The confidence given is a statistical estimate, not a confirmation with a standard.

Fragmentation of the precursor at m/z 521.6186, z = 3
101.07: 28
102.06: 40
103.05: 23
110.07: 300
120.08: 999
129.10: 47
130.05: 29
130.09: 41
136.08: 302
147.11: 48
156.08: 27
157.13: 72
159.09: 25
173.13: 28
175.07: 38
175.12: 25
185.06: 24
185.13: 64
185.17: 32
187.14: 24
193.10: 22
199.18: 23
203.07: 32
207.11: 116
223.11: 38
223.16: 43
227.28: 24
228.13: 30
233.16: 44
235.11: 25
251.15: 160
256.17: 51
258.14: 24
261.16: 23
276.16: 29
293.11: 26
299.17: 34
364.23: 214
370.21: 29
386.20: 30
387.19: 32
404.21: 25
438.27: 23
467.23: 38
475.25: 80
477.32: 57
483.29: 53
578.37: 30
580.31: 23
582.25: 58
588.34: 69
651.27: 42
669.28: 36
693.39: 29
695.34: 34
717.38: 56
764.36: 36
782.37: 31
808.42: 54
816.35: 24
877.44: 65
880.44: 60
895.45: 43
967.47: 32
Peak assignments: {"y1+ +K": 147.11, "y2+ +E": 276.16, "y3+ +Q": 404.21, "y4+ +A": 475.25, "y5+ +L": 588.34, "y6+ +E": 717.38, "y7+ +Y": 880.44, "y8+ +S": 967.47, "b2+ +IA": 185.13, "b3+ +A": 256.17, "b5+ +LN": 483.29, "y1-H2O+": 129.10, "y1-NH3+": 130.09, "y2-H2O+": 258.14, "y3-H2O+": 386.20, "y3-NH3+": 387.19, "b6-H2O+": 578.37, "a2+": 157.13, "internal-ALN": 299.17, "internal-AALN": 370.21, "imm(Q)": 101.07, "imm(E)": 102.06, "imm(Y)": 136.08}
Best candidate: IAALNISYELAQEK
Conf.: 99%
Modifications: none
Mass error: -0.8 ppm
Matched intensity: 30%
Bonds covered: 11 of 13
Residues whose order the peaks leave open: I1-A2, L4-N5

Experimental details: Protease used: trypsin. The data were collected using HCD fragmentation.